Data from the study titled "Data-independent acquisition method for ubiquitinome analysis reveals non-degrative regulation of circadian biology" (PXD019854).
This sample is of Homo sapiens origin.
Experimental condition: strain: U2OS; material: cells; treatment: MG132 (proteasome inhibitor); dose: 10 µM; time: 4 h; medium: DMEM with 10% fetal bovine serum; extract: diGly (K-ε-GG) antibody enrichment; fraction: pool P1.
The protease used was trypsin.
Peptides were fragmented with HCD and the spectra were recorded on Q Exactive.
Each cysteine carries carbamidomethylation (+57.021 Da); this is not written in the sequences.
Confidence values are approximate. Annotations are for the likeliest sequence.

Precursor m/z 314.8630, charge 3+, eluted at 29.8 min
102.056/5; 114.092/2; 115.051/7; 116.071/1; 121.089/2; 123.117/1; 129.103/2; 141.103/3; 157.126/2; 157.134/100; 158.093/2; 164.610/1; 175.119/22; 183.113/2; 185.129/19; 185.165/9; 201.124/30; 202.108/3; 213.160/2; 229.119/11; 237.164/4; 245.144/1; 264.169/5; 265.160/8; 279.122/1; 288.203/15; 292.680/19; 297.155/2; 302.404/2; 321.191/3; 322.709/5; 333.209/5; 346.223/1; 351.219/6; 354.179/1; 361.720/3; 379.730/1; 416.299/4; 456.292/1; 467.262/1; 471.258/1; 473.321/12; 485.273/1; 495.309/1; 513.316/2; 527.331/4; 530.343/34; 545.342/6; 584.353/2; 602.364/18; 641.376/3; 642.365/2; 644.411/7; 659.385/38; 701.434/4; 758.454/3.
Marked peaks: y(1) (175.119), y(2) (288.203), y(3) (530.343), y(4) (659.385), y(5) (758.454), y(5)(2+) (379.730), b(2) (185.129), y(1)-NH3 (158.093), y(3)-NH3 (513.316), y(4)-H2O (641.376), y(4)-H2O(2+) (321.191), a(2) (157.134), int IV-CO (185.165), int VE-CO (201.124), int IV (213.160), int VE (229.119), int EK(gg)L-H2O (467.262), int VEK(gg) (471.258), int EK(gg)L (485.273), Imm-E (102.056)
Likeliest peptide: AIVEK(gg)LR
Estimated probability: 0.99
Modifications: a diglycine remnant of ubiquitin on K5
Theoretical neutral mass: 941.5658 Da
Bond coverage: 5 of 6
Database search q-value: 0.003
From protein: X-ray repair cross-complementing protein 6 (XRCC6, P12956)
Organism: Homo sapiens
Precursor neutral mass: 941.567 Da